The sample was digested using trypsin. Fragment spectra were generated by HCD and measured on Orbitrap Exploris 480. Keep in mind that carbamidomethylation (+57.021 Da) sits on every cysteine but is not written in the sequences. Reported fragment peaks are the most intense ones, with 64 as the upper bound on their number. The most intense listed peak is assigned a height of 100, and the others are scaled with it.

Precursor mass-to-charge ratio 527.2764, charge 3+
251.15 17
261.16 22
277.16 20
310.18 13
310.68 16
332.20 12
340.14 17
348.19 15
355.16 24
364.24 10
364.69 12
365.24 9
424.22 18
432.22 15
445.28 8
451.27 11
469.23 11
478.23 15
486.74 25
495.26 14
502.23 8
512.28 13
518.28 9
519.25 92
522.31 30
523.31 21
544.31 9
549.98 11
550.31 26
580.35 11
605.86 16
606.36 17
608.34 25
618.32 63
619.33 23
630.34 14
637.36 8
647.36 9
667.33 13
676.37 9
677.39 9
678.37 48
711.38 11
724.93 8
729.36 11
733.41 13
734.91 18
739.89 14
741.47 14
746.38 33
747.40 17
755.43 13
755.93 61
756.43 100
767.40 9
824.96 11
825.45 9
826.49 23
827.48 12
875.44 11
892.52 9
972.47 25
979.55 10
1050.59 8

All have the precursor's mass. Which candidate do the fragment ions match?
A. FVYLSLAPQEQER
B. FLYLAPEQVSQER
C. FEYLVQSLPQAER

Answer: B
Matched fragment ions of the b and y series: 2 for A, 9 for B and 0 for C.

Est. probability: 99%
Peak identities: b_2 261.16 | YLA internal 348.19 | PEQ internal 355.16 | y_6-H2O^2+ 364.69 | b_3 424.22 | y_3 432.22 | y_8-NH3^2+ 478.23 | y_8^2+ 486.74 | y_4-NH3 502.23 | y_4 519.25 | a_5 580.35 | b_5 608.34 | y_5 618.32 | y_6 746.38 | y_8 972.47